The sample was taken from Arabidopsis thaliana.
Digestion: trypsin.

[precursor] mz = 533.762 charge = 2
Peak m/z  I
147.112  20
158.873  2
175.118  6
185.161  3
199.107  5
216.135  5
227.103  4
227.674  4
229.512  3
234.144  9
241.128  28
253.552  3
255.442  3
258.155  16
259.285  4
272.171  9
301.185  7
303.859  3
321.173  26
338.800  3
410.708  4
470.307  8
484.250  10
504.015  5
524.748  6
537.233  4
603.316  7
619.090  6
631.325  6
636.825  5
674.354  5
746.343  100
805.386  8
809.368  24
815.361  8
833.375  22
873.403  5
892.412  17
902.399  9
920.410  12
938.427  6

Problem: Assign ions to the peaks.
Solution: [(147.112, "y1 +K"), (234.144, "y2 +S"), (321.173, "y3 +S"), (809.368, "y7"), (258.155, "b2 +TR"), (484.250, "b4 +PE"), (631.325, "b5 +F"), (746.343, "b6 +D"), (833.375, "b7 +S"), (920.410, "b8 +S"), (216.135, "y2-H2O"), (241.128, "b2-NH3"), (815.361, "b7-H2O"), (902.399, "b8-H2O"), (805.386, "a7"), (892.412, "a8"), (524.748, "precursor-H2O++"), (199.107, "int. PE-CO"), (227.103, "int. PE")]

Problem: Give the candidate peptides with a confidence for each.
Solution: TRPEFDSSK (99%)

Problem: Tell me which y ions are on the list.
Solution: y1, y2, y3 and y7.

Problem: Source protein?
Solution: E3 ubiquitin-protein ligase KEG (KEG, Q9FY48), residues 302 to 310; the same sequence is also encoded elsewhere (other genes: 3).

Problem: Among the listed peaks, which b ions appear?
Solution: b2, b4, b5, b6, b7 and b8.

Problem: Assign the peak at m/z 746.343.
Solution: That's b6 at m/z 746.343, in other words the first 6 residues (TRPEFD), charge 1+.